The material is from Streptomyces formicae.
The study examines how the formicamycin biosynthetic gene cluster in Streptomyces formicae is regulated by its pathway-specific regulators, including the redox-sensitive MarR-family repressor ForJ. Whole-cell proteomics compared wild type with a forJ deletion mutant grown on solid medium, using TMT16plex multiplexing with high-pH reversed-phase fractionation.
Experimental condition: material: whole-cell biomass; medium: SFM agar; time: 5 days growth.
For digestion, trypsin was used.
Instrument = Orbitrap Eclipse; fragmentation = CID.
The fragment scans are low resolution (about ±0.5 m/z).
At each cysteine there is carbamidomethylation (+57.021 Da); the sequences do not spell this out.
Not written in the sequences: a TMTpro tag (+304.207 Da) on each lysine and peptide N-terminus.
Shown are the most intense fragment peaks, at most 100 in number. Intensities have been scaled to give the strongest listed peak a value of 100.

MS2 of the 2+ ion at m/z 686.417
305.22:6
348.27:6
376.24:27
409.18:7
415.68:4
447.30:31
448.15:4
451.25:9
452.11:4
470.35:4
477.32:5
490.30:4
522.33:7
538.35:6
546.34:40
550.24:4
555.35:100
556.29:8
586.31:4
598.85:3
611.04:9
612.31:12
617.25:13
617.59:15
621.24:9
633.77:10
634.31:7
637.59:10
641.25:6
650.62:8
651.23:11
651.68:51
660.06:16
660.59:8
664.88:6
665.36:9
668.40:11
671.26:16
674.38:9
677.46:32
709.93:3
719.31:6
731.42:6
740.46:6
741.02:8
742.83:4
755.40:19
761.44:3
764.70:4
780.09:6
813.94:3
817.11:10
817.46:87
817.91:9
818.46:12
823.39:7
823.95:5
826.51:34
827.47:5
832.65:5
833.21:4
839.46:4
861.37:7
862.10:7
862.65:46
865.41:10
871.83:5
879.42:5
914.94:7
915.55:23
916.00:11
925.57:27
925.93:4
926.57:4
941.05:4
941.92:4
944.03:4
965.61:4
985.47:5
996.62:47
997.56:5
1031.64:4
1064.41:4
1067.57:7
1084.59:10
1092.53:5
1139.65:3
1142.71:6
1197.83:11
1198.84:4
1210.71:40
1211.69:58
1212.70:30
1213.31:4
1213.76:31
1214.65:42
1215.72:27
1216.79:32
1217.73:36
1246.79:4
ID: AAVAAEPAVLR [0.99]
Modifications: only the fixed ones; Backbone bonds with an ion: 8 of 10; Protein: SseB protein N-terminal domain-containing protein (KY5_1399c, A0A291Q4J0); Residues: 166-176; Species: Streptomyces formicae; Observed mass: 1370.819 Da
Ions assigned:
348.27	a1+
376.24	b1+
447.30	b2+
448.15	b2+ 13C
538.35	y5-NH3+
546.34	b3+
555.35	y5+
556.29	y5+ 13C
617.25	b4+
677.46	parent-H2O++
755.40	y7+
817.46	b6+
826.51	y8+
827.47	y8+ 13C
925.57	y9+
985.47	b8+
996.62	y10+
997.56	y10+ 13C
1084.59	b9+
1197.83	b10+
1198.84	b10+ 13C